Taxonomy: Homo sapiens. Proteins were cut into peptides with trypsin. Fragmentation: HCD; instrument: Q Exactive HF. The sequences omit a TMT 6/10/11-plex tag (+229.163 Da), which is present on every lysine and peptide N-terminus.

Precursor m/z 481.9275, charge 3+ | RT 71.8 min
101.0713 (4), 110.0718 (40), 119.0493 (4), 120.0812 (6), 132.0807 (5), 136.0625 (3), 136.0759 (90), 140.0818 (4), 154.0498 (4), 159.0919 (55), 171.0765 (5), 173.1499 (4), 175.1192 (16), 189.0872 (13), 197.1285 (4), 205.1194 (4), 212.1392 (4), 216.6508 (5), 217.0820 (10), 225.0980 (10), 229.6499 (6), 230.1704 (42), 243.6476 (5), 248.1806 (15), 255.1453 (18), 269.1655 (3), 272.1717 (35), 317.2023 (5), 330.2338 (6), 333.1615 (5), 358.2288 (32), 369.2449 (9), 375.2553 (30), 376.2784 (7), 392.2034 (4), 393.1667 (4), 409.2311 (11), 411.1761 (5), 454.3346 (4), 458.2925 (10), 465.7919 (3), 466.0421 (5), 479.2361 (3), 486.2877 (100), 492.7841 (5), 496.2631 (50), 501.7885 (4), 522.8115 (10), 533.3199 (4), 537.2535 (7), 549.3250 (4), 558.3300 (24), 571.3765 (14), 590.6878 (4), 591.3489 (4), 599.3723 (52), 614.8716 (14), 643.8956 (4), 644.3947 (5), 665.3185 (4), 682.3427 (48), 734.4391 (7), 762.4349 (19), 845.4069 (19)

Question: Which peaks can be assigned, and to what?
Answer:
175.1192	y(1) +R
272.1717	y(2) +P
409.2311	y(3) +H
205.1194	y(3)^2+
496.2631	y(4) +S
682.3427	y(5) +W
845.4069	y(6) +Y
358.2288	b(1) +Q
486.2877	b(2) +Q
599.3723	b(3) +L
762.4349	b(4) +Y
255.1453	y(2)-17
392.2034	y(3)-17
479.2361	y(4)-17
665.3185	y(5)-17
333.1615	y(5)-17^2+
330.2338	a(1)
458.2925	a(2)
571.3765	a(3)
734.4391	a(4)
225.0980	int. SH
393.1667	int. WSH-18
411.1761	int. WSH
101.0713	Imm-Q
110.0718	Imm-H
136.0759	Imm-Y
159.0919	Imm-W
230.1704	tag ion

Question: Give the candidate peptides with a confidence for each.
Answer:
- QQLYWSHPR	90%

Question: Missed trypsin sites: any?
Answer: None were missed.